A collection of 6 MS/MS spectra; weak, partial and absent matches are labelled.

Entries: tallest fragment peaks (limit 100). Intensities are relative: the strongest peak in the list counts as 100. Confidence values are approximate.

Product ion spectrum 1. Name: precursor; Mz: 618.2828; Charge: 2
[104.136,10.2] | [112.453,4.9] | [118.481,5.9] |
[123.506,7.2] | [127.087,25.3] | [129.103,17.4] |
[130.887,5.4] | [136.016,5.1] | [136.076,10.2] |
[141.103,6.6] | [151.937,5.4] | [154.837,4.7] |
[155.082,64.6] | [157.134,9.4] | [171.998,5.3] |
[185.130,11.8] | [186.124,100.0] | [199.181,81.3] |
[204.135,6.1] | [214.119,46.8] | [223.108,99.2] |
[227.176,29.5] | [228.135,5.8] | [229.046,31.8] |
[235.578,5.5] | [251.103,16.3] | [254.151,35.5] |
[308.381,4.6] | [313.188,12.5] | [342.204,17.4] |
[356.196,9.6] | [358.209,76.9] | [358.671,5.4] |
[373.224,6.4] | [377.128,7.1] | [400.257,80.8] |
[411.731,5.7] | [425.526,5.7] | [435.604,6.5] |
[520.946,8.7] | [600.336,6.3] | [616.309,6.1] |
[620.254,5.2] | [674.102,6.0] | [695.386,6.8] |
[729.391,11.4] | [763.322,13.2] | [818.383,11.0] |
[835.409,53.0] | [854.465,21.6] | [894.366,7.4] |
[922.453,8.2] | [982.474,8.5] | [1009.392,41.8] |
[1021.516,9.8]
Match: ILDMC[Propionamide]C[Carbamidomethyl]APGGK
Chance of being right: 75%
Runners-up: something else (25%)
Annotated peaks: {"186.124": "y2-H2O", "199.181": "a2", "358.209": "y4", "1009.392": "y9", "227.176": "b2", "342.204": "b3", "129.103": "y1-H2O", "763.322": "y7", "894.366": "y8", "204.135": "y2"}

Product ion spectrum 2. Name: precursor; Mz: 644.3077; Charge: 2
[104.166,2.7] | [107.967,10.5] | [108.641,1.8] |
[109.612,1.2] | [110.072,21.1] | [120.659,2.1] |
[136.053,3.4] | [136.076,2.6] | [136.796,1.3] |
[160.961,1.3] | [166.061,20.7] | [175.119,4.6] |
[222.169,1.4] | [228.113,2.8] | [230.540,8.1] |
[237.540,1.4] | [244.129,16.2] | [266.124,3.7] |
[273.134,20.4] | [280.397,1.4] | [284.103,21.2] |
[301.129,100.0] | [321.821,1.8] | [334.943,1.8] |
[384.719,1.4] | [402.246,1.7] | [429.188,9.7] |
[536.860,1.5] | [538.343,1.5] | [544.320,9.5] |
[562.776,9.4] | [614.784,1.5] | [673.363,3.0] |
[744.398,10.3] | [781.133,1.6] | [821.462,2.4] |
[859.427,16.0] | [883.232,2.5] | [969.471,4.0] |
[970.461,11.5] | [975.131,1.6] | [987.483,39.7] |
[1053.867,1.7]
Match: YHQDAEAAINR
Chance of being right: 99%
Cleavages seen: 8 of 10
Annotated peaks: {"301.129": "b2", "987.483": "y9", "110.072": "immonium H", "273.134": "a2", "859.427": "y8", "970.461": "y9-NH3", "744.398": "y7", "429.188": "b3", "544.320": "y5", "562.776": "y10(2+)", "175.119": "y1", "969.471": "y9-H2O", "266.124": "internal HQ", "673.363": "y6", "136.076": "immonium Y", "402.246": "y3"}

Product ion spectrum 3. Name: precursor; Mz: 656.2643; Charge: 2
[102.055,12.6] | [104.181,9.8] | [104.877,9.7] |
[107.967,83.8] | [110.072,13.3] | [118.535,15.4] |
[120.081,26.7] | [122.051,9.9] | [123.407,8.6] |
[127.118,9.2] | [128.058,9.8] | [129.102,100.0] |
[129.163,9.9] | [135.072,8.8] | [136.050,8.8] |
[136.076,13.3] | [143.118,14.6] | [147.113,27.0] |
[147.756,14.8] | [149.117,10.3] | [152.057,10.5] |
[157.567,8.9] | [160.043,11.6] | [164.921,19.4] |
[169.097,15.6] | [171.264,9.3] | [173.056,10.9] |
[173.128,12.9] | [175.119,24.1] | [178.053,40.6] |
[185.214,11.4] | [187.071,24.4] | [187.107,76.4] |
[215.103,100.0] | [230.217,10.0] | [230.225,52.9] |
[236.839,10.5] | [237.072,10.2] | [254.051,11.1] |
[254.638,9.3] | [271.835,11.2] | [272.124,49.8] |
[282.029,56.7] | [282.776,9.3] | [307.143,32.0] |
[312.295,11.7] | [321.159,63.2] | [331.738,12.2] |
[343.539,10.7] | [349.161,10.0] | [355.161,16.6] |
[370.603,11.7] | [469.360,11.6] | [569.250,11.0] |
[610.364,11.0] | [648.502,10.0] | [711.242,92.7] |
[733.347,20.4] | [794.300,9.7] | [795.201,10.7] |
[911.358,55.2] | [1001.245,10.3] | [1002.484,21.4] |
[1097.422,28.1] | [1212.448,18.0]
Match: VDGESLC[Carbamidomethyl]DDC[Propionamide]K
Chance of being right: 90%
Cleavages seen: 7 of 10
Annotated peaks: {"215.103": "b2", "129.102": "y1-H2O", "711.242": "y5", "187.107": "a2", "321.159": "y2", "911.358": "y7", "272.124": "b3", "1097.422": "y9", "147.113": "y1", "1212.448": "y10", "102.055": "immonium E"}

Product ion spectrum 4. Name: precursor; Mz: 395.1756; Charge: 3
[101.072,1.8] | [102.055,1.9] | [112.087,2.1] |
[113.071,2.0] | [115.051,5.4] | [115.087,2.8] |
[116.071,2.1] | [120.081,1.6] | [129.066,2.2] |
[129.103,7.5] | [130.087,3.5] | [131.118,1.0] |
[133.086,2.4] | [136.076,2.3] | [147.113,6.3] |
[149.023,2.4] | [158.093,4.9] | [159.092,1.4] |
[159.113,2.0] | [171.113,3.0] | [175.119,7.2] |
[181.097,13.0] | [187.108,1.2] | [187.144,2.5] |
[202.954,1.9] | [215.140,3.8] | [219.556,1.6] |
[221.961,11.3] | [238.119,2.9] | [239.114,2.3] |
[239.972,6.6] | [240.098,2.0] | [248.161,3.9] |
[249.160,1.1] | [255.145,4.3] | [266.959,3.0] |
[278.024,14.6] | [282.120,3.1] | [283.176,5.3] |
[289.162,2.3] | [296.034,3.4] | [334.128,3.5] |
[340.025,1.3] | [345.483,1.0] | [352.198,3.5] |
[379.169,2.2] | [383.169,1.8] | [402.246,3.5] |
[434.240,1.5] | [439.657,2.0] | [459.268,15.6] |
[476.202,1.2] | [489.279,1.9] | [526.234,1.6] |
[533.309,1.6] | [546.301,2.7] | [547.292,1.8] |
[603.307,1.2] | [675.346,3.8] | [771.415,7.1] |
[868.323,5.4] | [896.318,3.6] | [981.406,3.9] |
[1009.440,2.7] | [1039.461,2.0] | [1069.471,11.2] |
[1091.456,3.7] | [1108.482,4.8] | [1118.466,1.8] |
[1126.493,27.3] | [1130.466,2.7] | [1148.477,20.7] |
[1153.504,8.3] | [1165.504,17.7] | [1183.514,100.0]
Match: not identified

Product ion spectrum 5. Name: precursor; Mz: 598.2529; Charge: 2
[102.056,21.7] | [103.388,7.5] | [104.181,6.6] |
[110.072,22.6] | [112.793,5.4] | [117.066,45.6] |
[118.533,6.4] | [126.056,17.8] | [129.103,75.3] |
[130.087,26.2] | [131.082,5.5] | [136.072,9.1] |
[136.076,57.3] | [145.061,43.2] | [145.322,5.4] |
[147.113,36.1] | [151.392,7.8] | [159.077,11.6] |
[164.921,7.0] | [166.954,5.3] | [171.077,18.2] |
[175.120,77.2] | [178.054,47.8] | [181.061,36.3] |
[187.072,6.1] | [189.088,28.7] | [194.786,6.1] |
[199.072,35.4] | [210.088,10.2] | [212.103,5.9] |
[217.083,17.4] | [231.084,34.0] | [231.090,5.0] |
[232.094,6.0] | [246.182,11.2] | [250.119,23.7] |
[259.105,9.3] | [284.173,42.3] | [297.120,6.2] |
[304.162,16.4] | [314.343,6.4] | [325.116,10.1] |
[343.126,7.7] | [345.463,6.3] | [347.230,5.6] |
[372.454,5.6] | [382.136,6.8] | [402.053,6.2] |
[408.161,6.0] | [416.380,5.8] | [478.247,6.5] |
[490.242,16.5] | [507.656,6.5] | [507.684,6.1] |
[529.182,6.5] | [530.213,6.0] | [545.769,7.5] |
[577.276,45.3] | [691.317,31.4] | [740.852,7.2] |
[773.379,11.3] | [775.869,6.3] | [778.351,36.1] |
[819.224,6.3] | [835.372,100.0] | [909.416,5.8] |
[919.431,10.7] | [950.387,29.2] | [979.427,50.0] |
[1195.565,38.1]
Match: ESGSGSNSWER
Chance of being right: 99%
Cleavages seen: 8 of 10
Annotated peaks: {"835.372": "y7", "175.120": "y1", "979.427": "y9", "577.276": "y4", "778.351": "y6", "199.072": "b2-H2O", "691.317": "y5", "189.088": "a2", "102.056": "a1", "217.083": "b2", "490.242": "y3", "304.162": "y2", "259.105": "internal GSN", "343.126": "b4-H2O", "232.094": "internal SGS"}

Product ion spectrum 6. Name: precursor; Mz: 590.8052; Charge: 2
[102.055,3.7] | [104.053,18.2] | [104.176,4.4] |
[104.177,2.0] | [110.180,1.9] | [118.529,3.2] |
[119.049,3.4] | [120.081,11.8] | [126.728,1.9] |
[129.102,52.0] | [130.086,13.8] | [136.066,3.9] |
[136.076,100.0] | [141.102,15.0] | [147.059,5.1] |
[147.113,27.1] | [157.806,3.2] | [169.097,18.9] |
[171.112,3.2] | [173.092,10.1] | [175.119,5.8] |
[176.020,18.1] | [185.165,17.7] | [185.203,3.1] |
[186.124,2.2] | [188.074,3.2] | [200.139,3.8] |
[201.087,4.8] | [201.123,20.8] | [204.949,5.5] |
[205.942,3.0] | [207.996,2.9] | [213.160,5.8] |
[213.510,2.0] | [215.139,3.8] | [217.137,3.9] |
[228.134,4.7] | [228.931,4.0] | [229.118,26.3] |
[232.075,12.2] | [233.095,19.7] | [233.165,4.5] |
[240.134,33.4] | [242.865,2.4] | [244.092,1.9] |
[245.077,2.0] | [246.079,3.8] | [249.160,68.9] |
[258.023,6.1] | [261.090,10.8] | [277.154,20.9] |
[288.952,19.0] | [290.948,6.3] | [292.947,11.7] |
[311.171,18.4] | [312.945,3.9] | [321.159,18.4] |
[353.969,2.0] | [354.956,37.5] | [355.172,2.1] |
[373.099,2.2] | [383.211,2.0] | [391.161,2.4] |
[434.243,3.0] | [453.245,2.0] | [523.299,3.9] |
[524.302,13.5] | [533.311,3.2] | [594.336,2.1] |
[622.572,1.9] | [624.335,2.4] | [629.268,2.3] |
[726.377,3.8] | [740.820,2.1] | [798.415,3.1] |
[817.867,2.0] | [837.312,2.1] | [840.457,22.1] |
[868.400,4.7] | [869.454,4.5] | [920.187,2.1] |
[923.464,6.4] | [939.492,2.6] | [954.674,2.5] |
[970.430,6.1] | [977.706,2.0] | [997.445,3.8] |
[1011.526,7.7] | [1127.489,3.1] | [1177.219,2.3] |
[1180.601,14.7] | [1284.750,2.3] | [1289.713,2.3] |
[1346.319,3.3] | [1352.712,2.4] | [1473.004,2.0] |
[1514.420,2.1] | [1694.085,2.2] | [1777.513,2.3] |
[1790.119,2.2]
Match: KENFEVLC[Propionamide]K
Chance of being right: 40%
Runners-up: something else (60%)
Annotated peaks: {"129.102": "y1-H2O", "240.134": "b2-H2O", "147.113": "y1", "321.159": "y2", "1180.601": "precursor", "130.086": "y1-NH3", "120.081": "immonium F", "923.464": "y7", "102.055": "immonium E", "533.311": "y4", "434.243": "y3"}

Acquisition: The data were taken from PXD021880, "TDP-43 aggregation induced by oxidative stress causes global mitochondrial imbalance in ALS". Origin (species): Mus musculus. The peptides come from proteins digested with trypsin. Spectrometer: Q Exactive HF. Charge deconvolution was applied to those fragments whose charge was readable.